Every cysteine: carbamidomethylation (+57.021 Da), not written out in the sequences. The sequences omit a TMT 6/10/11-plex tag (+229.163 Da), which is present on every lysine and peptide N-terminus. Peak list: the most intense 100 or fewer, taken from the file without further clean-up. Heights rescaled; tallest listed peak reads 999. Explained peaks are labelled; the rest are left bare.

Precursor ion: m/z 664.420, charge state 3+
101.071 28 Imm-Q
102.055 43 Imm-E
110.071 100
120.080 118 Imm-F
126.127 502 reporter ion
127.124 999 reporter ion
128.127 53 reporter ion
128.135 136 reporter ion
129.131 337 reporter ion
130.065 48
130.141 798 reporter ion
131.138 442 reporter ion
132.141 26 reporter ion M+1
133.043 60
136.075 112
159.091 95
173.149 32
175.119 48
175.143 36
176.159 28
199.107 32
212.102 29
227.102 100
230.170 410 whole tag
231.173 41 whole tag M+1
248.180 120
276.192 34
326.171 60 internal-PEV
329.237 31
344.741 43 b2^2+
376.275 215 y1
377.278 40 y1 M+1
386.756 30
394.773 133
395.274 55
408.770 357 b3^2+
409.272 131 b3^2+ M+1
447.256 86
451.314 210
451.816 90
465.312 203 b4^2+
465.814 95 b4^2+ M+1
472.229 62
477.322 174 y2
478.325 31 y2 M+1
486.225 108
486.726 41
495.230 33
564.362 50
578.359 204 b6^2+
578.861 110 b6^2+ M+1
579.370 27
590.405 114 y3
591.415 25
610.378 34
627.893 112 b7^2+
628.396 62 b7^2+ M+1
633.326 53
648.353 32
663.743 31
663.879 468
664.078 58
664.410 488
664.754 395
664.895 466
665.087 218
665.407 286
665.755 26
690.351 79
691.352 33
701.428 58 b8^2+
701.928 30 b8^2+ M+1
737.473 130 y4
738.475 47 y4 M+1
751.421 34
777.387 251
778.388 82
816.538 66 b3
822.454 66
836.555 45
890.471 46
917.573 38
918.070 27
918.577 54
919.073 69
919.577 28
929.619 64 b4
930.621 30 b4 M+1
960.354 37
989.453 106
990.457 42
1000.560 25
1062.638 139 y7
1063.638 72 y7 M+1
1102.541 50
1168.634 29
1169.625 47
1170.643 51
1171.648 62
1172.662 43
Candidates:
- KTQIPEVFLTK: firm
Modified residues: only the fixed ones | Elemental formula: C85[13C]12H162N17[15N]3O23 | Calculated mass: 1990.2435 Da | Intensity explained: 53% | Bonds covered: 8 of 10 | From protein: Vitamin D-binding protein (GC, Q3MHN5) | Residues: 352-362 | Neutral mass: 1990.238 Da | Order not fixed by the main ion series: K1-T2, P5-E6

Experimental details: Derived from Bos taurus. The sample: material: serum; time: 12-24 h after calving; mixed groups: retained placenta and physiologic puerperium samples plus pooled internal standard. The protein sample was treated with trypsin for digestion. Source instrument: Q Exactive.